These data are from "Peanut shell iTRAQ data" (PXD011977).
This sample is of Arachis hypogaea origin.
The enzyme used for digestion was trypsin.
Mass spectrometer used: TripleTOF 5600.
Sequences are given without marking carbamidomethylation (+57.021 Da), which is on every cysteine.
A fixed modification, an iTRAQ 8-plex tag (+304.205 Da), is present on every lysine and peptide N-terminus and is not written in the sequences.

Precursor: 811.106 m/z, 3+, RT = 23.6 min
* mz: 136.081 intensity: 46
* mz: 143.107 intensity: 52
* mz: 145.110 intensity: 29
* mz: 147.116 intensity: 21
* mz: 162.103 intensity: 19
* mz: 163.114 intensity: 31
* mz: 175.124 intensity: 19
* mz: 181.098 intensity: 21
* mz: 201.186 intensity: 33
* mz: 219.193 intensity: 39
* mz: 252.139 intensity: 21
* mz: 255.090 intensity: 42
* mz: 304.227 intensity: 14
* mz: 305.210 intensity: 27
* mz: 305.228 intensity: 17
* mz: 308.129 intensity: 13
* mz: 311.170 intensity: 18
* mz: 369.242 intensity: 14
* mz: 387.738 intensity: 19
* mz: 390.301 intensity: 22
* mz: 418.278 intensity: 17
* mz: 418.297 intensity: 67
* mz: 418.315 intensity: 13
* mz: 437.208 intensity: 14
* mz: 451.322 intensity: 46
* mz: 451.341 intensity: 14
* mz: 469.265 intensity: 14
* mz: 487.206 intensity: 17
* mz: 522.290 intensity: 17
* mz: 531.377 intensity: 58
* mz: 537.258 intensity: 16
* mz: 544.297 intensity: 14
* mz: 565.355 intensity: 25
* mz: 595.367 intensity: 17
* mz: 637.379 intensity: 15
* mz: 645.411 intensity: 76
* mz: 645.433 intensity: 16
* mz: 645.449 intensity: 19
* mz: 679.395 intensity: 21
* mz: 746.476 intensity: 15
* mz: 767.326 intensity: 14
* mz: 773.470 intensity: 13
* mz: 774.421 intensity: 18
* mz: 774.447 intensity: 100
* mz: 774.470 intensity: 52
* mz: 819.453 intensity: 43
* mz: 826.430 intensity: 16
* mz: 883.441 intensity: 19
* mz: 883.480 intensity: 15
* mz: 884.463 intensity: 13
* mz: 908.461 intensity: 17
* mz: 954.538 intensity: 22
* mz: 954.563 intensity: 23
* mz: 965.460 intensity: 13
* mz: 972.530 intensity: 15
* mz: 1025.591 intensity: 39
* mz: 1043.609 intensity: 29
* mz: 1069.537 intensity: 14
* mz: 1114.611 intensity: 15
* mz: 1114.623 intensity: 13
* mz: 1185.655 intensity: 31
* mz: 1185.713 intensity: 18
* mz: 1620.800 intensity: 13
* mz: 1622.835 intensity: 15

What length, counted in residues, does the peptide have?
Peptide length = 17 residues.

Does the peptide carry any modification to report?
Yes. What should be reported: oxidation on M14.

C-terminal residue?
Lysine (K)

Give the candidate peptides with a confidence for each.
IINEPTAAALSYGM(ox)NNK [99%]

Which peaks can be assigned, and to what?
* 418.297 = b1
* 531.377 = b2
* 774.470 = b4
* 451.322 = y1
* 819.453 = y5-CH4SO
* 1025.591 = b7-H2O
* 1185.655 = b9
* 1043.609 = b7
* 305.210 = whole tag
* 565.355 = y2
* 954.563 = b6-H2O
* 390.301 = a1
* 679.395 = y3
* 883.441 = y5
* 826.430 = y4
* 645.433 = b3
* 1114.623 = b8

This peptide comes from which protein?
Heat shock 70 kDa protein, mitochondrial (Ahy_A10g050887, A0A445BAR6), residues 214 to 230; the same sequence is also encoded elsewhere (other genes: 3).

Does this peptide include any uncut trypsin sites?
No missed cleavages.